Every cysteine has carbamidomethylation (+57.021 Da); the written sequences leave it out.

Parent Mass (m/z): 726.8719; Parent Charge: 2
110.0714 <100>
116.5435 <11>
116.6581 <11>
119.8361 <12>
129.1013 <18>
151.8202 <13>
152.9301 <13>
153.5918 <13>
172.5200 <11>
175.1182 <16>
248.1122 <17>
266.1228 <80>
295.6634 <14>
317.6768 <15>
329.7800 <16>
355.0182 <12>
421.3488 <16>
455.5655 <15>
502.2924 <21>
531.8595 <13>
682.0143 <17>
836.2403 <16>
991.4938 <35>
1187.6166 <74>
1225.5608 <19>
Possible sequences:
1) AGHPVSISSDVVER: 0.90
Modified residues: none
Precursor mass error: -5.2 ppm
Protein: Uncharacterized protein (NITMOv2_1264, A0A0K2GAR3)
Residues: 75-88
Species: Nitrospira moscoviensis
Neutral mass: 1451.729 Da
Ions assigned:
110.0714  imm. H
266.1228  b(3)
1187.6166  y(11)
991.4938  y(9)
502.2924  y(4)
248.1122  b(3)-H2O
175.1182  y(1)

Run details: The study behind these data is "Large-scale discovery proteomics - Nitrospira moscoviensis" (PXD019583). Species sampled: Nitrospira moscoviensis. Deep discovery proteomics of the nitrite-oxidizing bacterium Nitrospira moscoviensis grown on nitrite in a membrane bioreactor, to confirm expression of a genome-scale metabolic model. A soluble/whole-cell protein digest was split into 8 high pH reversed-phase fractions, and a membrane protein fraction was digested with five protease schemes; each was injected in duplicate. Conditions of this sample: run type: fraction series; strain: M-1; genome: NZ_CP011801.1; material: cells; medium: NOB mineral salts medium with nitrite; setting: membrane bioreactor, steady state; extract: soluble protein fraction, high pH reversed-phase fractionated; fraction: high pH fraction 3. Enzyme used for proteolysis: trypsin. Spectra from Q Exactive.